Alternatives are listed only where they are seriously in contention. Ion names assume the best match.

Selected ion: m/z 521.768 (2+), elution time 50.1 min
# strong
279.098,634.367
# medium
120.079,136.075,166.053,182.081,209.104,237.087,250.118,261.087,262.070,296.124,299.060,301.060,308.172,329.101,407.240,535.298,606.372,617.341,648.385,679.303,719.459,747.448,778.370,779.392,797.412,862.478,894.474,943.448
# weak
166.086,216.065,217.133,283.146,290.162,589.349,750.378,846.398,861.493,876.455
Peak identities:
m/z 166.09: y1 +F
m/z 846.40: y7
m/z 943.45: y8 +P
m/z 778.37: b7
m/z 250.12: y4-18^2+
m/z 750.38: a7
m/z 120.08: immonium F
Sequence: VPLDTHDVF [90%]
PTMs: none
Molecular formula: C48H71N11O15
Calculated mass: 1041.5131 Da
Share of listed intensity explained: 12%
Bonds covered: 4 of 8
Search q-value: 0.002
Source protein: Matrix metalloproteinase-9 (MMP9, P14780)
Protein positions: 657-665
Organism: Homo sapiens
Observed mass: 1041.521 Da

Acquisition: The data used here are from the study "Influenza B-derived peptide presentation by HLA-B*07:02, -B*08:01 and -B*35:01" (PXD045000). The sample derives from Homo sapiens. The sample: strain: C1R.B*35:01; material: B-lymphoblastoid cells; genotype: transfected with HLA-B*35:01; treatment: uninfected; extract: HLA class I peptides immunopurified with W6/32 antibody; fraction: pool 1. Measurement was carried out with no protease digestion. Which instrument? Q Exactive.